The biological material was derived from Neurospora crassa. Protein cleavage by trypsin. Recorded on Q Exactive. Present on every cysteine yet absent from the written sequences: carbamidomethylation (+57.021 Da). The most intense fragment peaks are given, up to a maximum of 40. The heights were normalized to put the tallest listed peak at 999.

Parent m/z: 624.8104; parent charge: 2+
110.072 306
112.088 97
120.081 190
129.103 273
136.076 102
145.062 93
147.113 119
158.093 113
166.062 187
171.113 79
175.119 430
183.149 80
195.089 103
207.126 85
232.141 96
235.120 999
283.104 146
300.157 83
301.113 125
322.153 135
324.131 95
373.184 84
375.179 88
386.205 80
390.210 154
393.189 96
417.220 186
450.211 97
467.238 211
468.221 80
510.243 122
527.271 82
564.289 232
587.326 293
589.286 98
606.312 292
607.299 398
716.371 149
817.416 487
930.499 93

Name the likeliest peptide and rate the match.
SGSSITEGIGQGR
Confidence: 99%

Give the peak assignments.
imm(R-NH3) = 112.088, b2 = 145.062, y1-NH3 = 158.093, y1 = 175.119, y2 = 232.141, int. EGI = 300.157, b4-H2O = 301.113, y4 = 417.220, y6 = 587.326, y7 = 716.371, y8 = 817.416, y9 = 930.499

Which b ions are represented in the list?
b2.

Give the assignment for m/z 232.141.
m/z 232.141 is labelled y2, which refers to the last 2 residues (GR), charge 1+.

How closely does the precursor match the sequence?
The error is -3.5 ppm relative to the theoretical m/z of 624.8126.

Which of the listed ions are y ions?
y1, y2, y4, y6, y7, y8 and y9.